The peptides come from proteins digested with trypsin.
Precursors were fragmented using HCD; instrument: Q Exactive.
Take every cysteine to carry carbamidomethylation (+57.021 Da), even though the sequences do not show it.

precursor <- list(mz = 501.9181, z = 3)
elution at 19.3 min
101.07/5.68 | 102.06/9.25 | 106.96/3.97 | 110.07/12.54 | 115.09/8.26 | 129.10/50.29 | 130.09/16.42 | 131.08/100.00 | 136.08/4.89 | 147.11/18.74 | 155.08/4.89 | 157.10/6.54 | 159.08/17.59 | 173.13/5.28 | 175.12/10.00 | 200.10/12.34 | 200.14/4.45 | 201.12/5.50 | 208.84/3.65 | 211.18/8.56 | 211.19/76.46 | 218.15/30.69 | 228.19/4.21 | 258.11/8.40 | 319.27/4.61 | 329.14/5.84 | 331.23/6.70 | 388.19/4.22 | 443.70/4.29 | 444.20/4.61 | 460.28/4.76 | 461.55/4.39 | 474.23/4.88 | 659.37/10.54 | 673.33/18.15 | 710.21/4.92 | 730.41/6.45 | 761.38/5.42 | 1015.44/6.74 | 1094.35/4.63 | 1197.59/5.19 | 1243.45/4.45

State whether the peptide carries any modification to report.
No modification to report.

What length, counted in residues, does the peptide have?
15 residues.

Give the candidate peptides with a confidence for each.
- SAGERDSAAAQEIAK (secure)

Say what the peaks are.
a2 (131.08); y1-H2O (129.10); y2 (218.15); y1 (147.11); y13²⁺ (673.33); b2 (159.08); y1-NH3 (130.09); internal AQ (200.10); y6 (659.37); imm(E) (102.06); internal QE (258.11); y3 (331.23); y7 (730.41); internal AQE (329.14); imm(Q) (101.07); y2-NH3 (201.12); y4 (460.28); y2-H2O (200.14)

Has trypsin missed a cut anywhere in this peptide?
1, after R5.

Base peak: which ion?
The m/z 131.08 peak is a2, meaning the first 2 residues (SA), charge 1+, minus CO.

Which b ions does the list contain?
b2.

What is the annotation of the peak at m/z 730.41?
m/z 730.41 represents y7, namely the last 7 residues (AAQEIAK), charge 1+.